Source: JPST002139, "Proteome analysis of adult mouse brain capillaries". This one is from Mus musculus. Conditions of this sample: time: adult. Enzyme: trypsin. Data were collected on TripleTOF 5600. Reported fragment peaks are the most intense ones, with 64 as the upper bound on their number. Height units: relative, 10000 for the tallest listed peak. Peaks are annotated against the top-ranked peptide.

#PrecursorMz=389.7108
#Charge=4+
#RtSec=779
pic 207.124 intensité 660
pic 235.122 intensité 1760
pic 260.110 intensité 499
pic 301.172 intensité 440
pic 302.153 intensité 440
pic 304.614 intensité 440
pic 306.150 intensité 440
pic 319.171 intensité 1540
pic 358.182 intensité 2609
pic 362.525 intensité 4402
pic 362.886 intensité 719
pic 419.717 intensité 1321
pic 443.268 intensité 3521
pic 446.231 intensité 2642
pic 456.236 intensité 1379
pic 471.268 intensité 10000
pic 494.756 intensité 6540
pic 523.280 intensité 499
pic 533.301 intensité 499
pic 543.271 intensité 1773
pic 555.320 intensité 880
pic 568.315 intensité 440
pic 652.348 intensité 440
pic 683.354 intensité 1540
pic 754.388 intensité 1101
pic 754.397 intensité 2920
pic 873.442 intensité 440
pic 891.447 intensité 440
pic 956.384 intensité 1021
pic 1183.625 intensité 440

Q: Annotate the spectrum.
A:
y3 319.171
y4 456.236
y6 683.354
y7 754.397
y8 891.447
y8 2+ 446.231
y9 2+ 494.756
y10 3+ 362.525
b4 358.182
b5 471.268
b6 568.315
y8-H2O 873.442
a5 443.268

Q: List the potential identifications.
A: RGGSLPPHAQVHGSR (99%)

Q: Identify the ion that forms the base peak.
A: Ion b5 is the peak at m/z 471.268: the first 5 residues (RGGSL), charge 1+.